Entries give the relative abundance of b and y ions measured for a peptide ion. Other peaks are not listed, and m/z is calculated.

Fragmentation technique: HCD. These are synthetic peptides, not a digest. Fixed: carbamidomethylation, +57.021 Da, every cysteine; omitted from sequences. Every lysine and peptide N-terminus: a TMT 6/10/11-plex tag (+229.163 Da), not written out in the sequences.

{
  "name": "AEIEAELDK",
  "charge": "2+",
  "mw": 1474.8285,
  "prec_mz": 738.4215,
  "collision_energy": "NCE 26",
  "peaks": [[301.207, 18.0, "b1"], [376.276, 100.0, "y1"], [430.250, 31.0, "b2"], [491.303, 17.0, "y2"], [543.334, 23.0, "b3"], [604.387, 20.0, "y3"], [672.377, 25.0, "b4"], [733.429, 12.0, "y4"], [743.414, 11.0, "b5"], [804.466, 27.0, "y5"], [872.456, 26.0, "b6"], [933.509, 22.0, "y6"], [985.540, 14.0, "b7"], [1046.593, 19.0, "y7"], [1100.567, 71.0, "b8"], [1175.636, 15.0, "y8"]]
}

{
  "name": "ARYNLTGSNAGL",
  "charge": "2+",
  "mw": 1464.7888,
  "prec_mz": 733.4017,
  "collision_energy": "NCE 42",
  "peaks": [[132.102, 45.0, "y1"], [189.123, 48.0, "y2"], [260.160, 6.0, "y3"], [301.207, 12.0, "b1"], [374.203, 1.0, "y4"], [457.308, 12.0, "b2"], [474.777, 22.0, "b6^2"], [503.288, 43.0, "b7^2"], [546.804, 57.0, "b8^2"], [603.825, 100.0, "b9^2"], [620.372, 5.0, "b3"], [639.344, 9.0, "b10^2"], [667.854, 3.0, "b11^2"], [734.415, 12.0, "b4"], [847.499, 5.0, "b5"], [948.546, 3.0, "b6"], [1005.568, 8.0, "b7"], [1092.600, 11.0, "b8"], [1206.643, 10.0, "b9"]]
}

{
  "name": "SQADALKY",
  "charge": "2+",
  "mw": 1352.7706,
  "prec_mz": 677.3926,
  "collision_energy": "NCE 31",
  "peaks": [[182.081, 3.0, "y1"], [317.202, 20.0, "b1"], [445.261, 20.0, "b2"], [516.298, 14.0, "b3"], [539.339, 26.0, "y2"], [586.856, 79.0, "b7^2"], [631.325, 100.0, "b4"], [652.423, 16.0, "y3"], [702.362, 32.0, "b5"], [723.460, 95.0, "y4"], [815.446, 40.0, "b6"], [838.487, 26.0, "y5"], [909.524, 27.0, "y6"], [1037.583, 23.0, "y7"]]
}

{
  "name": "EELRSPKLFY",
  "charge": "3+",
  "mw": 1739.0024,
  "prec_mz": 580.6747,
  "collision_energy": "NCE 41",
  "peaks": [[182.081, 10.0, "y1"], [329.150, 14.0, "y2"], [359.213, 37.0, "b1"], [379.224, 34.0, "b4^2"], [422.740, 7.0, "b5^2"], [488.255, 100.0, "b2"], [570.342, 3.0, "y7^2"], [601.339, 39.0, "b3"], [626.884, 48.0, "y8^2"], [649.895, 4.0, "b7^2"], [691.406, 18.0, "y9^2"], [757.441, 9.0, "b4"], [799.492, 13.0, "y4"], [896.544, 36.0, "y5"], [941.525, 23.0, "b6"], [983.576, 22.0, "y6"]]
}

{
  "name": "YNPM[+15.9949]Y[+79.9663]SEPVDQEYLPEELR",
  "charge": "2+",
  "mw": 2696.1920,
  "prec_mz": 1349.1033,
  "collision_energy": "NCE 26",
  "peaks": [[175.119, 20.0, "y1"], [288.203, 23.0, "y2"], [393.234, 20.0, "b1"], [417.246, 13.0, "y3"], [507.276, 44.0, "b2"], [643.341, 100.0, "y5"], [751.365, 11.0, "b4"], [756.425, 21.0, "y6"], [919.488, 17.0, "y7"], [994.394, 12.0, "b5"], [1048.531, 6.0, "y8"], [1176.589, 65.0, "y9"], [1210.469, 33.0, "b7"], [1291.616, 14.0, "y10"], [1406.590, 8.0, "b9"], [1487.738, 30.0, "y12"], [1521.617, 37.0, "b10"], [1616.780, 10.0, "y13"], [1703.812, 7.0, "y14"]]
}

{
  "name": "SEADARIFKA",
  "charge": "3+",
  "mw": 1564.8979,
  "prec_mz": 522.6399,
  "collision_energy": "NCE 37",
  "peaks": [[317.202, 2.0, "b1"], [430.227, 4.0, "b6^2"], [432.287, 6.0, "y5^2"], [446.245, 5.0, "b2"], [447.313, 7.0, "y2"], [467.805, 100.0, "y6^2"], [517.282, 6.0, "b3"], [560.837, 3.0, "y8^2"], [594.381, 14.0, "y3"], [625.359, 1.0, "y9^2"], [632.309, 71.0, "b4"], [703.346, 3.0, "b5"], [707.465, 11.0, "y4"]]
}

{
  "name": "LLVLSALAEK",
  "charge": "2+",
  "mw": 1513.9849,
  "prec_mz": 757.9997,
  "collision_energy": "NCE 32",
  "peaks": [[343.254, 79.0, "b1"], [376.276, 51.0, "y1"], [456.338, 90.0, "b2"], [505.318, 32.0, "y2"], [555.407, 100.0, "b3"], [576.355, 51.0, "y3"], [668.491, 64.0, "b4"], [689.440, 38.0, "y4"], [755.523, 31.0, "b5"], [760.477, 32.0, "y5"], [826.560, 28.0, "b6"], [847.509, 74.0, "y6"], [939.644, 27.0, "b7"], [960.593, 65.0, "y7"], [1010.681, 16.0, "b8"], [1059.661, 40.0, "y8"], [1139.724, 14.0, "b9"], [1172.745, 37.0, "y9"]]
}

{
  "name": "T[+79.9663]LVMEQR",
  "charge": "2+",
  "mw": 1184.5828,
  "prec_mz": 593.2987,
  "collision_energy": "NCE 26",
  "peaks": [[175.119, 23.0, "y1"], [303.178, 100.0, "y2"], [411.184, 34.0, "b1"], [432.220, 9.0, "y3"], [524.268, 7.0, "b2"], [563.261, 29.0, "y4"], [623.337, 31.0, "b3"], [662.329, 15.0, "y5"], [754.377, 10.0, "b4"], [775.413, 28.0, "y6"], [883.420, 40.0, "b5"], [1011.478, 5.0, "b6"]]
}

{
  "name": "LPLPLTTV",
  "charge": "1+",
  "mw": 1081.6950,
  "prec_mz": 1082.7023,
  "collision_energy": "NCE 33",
  "peaks": [[219.134, 2.0, "y2"], [320.182, 6.0, "y3"], [343.254, 94.0, "b1"], [440.307, 30.0, "b2"], [530.318, 58.0, "y5"], [553.391, 100.0, "b3"], [643.403, 4.0, "y6"], [650.444, 3.0, "b4"], [740.455, 27.0, "y7"], [763.528, 20.0, "b5"], [864.576, 13.0, "b6"], [965.623, 8.0, "b7"]]
}

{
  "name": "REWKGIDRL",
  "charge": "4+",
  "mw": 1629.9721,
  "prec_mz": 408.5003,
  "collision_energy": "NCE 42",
  "peaks": [[132.102, 14.3, "y1"], [193.639, 61.9, "b1^2"], [258.161, 27.0, "b2^2"], [258.661, 7.9, "y4^2"], [288.203, 100.0, "y2"], [351.200, 6.3, "b3^2"], [353.555, 4.8, "b4^3"], [372.562, 36.5, "b5^3"], [372.896, 19.0, "y7^3"], [403.230, 61.9, "y3"], [410.257, 17.5, "b6^3"], [448.599, 92.0, "b7^3"], [465.800, 34.9, "y6^2"], [515.314, 11.1, "b2"], [516.314, 17.5, "y4"], [529.829, 3.2, "b4^2"], [558.340, 12.7, "b5^2"], [558.840, 15.9, "y7^2"], [573.336, 87.3, "y5"], [623.361, 7.9, "y8^2"], [672.395, 7.9, "b7^2"], [701.393, 31.7, "b3"]]
}

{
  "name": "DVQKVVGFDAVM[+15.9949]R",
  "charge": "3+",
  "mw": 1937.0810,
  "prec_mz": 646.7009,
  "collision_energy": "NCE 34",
  "peaks": [[175.119, 18.0, "y1"], [345.197, 15.0, "b1"], [444.266, 6.0, "b2"], [465.295, 21.0, "b4^2"], [492.260, 22.0, "y4"], [514.829, 35.0, "b5^2"], [564.363, 34.0, "b6^2"], [572.324, 5.0, "b3"], [592.874, 8.0, "b7^2"], [666.408, 6.0, "b8^2"], [683.889, 3.0, "y10^2"], [723.922, 100.0, "b9^2"], [747.919, 2.0, "y11^2"], [759.440, 36.0, "b10^2"], [797.453, 7.0, "y12^2"], [808.974, 20.0, "b11^2"], [811.377, 6.0, "y7"], [882.492, 4.0, "b12^2"], [910.445, 5.0, "y8"]]
}

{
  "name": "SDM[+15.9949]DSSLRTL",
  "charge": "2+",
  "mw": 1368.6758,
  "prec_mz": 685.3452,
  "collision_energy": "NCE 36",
  "peaks": [[132.102, 5.0, "y1"], [233.150, 29.0, "y2"], [317.202, 19.0, "b1"], [389.251, 9.0, "y3"], [432.229, 81.0, "b2"], [502.335, 9.0, "y4"], [569.274, 20.0, "b8^2"], [589.367, 10.0, "y5"], [619.798, 7.0, "b9^2"], [676.399, 100.0, "y6"], [694.292, 24.0, "b4"], [781.324, 4.0, "b5"], [791.426, 11.0, "y7"], [868.356, 10.0, "b6"], [938.461, 6.0, "y8"], [981.440, 3.0, "b7"], [1053.488, 1.0, "y9"]]
}

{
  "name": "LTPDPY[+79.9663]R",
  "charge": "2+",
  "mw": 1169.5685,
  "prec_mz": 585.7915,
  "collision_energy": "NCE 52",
  "peaks": [[175.119, 89.0, "y1"], [343.254, 46.0, "b1"], [418.149, 8.0, "y2"], [444.302, 28.0, "b2"], [515.201, 100.0, "y3"], [656.382, 18.0, "b4"], [727.281, 1.0, "y5"]]
}

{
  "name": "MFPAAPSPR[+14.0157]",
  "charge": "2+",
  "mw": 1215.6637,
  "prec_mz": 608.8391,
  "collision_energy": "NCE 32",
  "peaks": [[189.135, 17.0, "y1"], [286.187, 11.0, "y2"], [355.203, 4.0, "y7^2"], [361.211, 100.0, "b1"], [428.737, 2.0, "y8^2"], [470.272, 18.0, "y4"], [508.279, 89.0, "b2"], [541.309, 7.0, "y5"], [605.332, 4.0, "b3"], [612.346, 8.0, "y6"], [676.369, 23.0, "b4"], [709.399, 95.0, "y7"], [747.406, 63.0, "b5"], [844.459, 2.0, "b6"], [856.468, 44.0, "y8"], [931.491, 24.0, "b7"]]
}